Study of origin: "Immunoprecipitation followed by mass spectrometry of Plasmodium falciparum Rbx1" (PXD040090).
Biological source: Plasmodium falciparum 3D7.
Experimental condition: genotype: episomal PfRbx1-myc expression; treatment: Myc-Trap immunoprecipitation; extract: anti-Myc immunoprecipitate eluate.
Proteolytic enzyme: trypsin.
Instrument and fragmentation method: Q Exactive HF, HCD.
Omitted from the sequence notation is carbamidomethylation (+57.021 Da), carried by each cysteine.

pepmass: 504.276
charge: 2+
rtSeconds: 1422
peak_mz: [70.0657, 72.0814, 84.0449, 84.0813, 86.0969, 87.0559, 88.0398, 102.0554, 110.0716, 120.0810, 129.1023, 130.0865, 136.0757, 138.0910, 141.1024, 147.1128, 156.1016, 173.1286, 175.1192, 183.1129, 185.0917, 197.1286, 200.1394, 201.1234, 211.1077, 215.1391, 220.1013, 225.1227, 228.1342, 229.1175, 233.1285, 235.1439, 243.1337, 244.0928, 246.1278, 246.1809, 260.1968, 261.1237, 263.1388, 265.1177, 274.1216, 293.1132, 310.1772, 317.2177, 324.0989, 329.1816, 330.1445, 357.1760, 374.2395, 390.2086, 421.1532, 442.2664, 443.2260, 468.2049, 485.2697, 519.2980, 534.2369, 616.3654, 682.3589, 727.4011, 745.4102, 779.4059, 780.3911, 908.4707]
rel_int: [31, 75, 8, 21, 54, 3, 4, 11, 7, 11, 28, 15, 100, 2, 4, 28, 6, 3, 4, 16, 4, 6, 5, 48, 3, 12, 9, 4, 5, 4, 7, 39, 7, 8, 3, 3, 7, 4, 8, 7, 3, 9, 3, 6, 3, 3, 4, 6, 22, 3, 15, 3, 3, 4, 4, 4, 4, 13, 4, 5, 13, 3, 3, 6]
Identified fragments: 147.1128 y1; 260.1968 y2; 317.2177 y3; 374.2395 y4; 616.3654 y6; 745.4102 y7; 908.4707 y8; 263.1388 b2; 129.1023 y1-H2O; 130.0865 y1-NH3; 485.2697 y5-H2O; 727.4011 y7-H2O; 235.1439 a2; 215.1391 internal EL-CO; 225.1227 internal EL-H2O; 228.1342 internal GGL; 243.1337 internal EL; 244.0928 internal EGG; 265.1177 internal YE-CO; 293.1132 internal YE; 357.1760 internal LEGG; 72.0814 V immonium; 84.0449 E-H2O immonium; 84.0813 K-NH3 immonium; 86.0969 L/I immonium; 102.0554 E immonium; 136.0757 Y immonium
Best match: VYELEGGLK
Assignment confidence: confident
Intensity explained: 67%
Bonds covered: 7 of 8
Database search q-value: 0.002
Source protein: Apoptosis-inducing factor, putative (PF3D7_0720400, Q8IBP8)
Protein positions: 623-631
Protein's organism: Plasmodium falciparum